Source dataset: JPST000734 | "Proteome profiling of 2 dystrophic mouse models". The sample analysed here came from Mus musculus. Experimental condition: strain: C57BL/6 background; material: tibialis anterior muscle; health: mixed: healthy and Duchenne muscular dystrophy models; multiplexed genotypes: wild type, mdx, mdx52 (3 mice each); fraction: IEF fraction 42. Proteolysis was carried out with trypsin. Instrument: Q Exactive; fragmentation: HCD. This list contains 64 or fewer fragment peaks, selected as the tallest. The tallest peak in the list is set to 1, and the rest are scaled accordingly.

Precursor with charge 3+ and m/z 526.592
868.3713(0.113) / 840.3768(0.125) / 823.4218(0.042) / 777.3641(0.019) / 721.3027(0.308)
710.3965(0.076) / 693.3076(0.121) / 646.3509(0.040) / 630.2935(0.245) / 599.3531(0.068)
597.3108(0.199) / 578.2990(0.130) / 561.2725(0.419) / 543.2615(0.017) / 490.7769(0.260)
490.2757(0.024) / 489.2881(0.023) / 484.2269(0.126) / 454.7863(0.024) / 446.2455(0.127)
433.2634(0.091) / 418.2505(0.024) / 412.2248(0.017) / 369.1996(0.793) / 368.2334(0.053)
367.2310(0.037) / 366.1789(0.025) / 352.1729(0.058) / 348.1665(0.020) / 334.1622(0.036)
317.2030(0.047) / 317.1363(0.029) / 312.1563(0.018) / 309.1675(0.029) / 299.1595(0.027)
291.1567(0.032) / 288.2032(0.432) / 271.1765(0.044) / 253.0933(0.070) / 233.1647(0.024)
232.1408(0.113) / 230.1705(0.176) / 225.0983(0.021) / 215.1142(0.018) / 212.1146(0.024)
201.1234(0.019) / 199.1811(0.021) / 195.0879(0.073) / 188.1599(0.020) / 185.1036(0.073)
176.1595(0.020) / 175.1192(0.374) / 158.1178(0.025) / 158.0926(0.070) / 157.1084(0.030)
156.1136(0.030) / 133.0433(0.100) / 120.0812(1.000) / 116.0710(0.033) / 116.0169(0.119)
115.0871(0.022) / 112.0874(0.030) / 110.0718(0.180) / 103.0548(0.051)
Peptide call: (+229.16)-SEDC(+57.02)FILDHGR
Posterior probability: 0.99
Mods: a TMT 6/10/11-plex tag on the N-terminus and carbamidomethylation on C4 | Formula: C64[13C]4H105N18[15N]O22S | Intensity explained: 70% | Bonds covered: 10 of 10 | Source protein: Gelsolin (Gsn, P13020) | Precursor neutral mass: 1576.754 Da | Order not shown by the fragments: none
Explained peaks: y1 at 175.1192; y2 at 232.1408; y3 at 369.1996; y3^2 at 185.1036; y4 at 484.2269; y5 at 597.3108; y5^2 at 299.1595; y6 at 710.3965; b1 at 317.2030; b2 at 446.2455; b3 at 561.2725; b4 at 721.3027; b5 at 868.3713; y1-18 at 157.1084; y1-17 at 158.0926; y2-17 at 215.1142; y3-17 at 352.1729; b3-18 at 543.2615; a2 at 418.2505; a4 at 693.3076; a5 at 840.3768; internal HG at 195.0879; internal DH-28 at 225.0983; internal DH at 253.0933; internal LDH at 366.1789; H immonium at 110.0718; R-17 immonium at 112.0874; F immonium at 120.0812; C(cam) immonium at 133.0433; whole tag at 230.1705